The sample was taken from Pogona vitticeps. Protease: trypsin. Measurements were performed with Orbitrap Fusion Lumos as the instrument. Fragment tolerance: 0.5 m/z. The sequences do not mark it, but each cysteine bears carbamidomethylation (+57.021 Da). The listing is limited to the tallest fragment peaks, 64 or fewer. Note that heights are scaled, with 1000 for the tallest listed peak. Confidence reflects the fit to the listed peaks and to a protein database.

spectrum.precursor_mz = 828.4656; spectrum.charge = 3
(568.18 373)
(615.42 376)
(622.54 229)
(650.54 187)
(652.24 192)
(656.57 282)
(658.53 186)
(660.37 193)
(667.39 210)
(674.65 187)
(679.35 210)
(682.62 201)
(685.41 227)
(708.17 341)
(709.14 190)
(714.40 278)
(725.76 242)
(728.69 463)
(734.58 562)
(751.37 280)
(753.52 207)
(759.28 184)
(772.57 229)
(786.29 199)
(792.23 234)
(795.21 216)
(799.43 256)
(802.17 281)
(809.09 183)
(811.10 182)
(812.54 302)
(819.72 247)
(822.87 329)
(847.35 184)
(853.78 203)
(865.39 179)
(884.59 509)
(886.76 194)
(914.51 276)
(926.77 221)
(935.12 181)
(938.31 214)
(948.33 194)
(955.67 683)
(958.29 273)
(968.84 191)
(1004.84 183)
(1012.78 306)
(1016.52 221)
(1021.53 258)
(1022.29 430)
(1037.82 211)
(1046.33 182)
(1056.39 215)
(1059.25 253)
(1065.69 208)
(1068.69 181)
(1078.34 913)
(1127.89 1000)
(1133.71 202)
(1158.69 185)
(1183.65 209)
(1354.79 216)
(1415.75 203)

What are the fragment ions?
615.42,y5
728.69,y6 +I
884.59,y8 +GV
955.67,y9 +A
1068.69,y10 +L
1183.65,y11 +D
1354.79,y13 +GN
734.58,y14^2 +L
1021.53,y19^2
1078.34,y20^2 +I
1127.89,y21^2 +V
658.53,b6
759.28,b7 +T
1016.52,b9 +QE
1415.75,b13
708.17,b13^2
935.12,b18^2
822.87,precursor-H2O^3

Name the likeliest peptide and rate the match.
TKVIESTQELGNDLAGVIALQRK (prob. 0.99)

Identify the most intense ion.
The m/z 1127.89 peak is y21^2, meaning the last 21 residues (VIESTQELGNDLAGVIALQRK), charge 2+.

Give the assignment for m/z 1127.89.
m/z 1127.89 represents y21^2, namely the last 21 residues (VIESTQELGNDLAGVIALQRK), charge 2+.

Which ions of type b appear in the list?
b6, b7, b9, b13 and b18.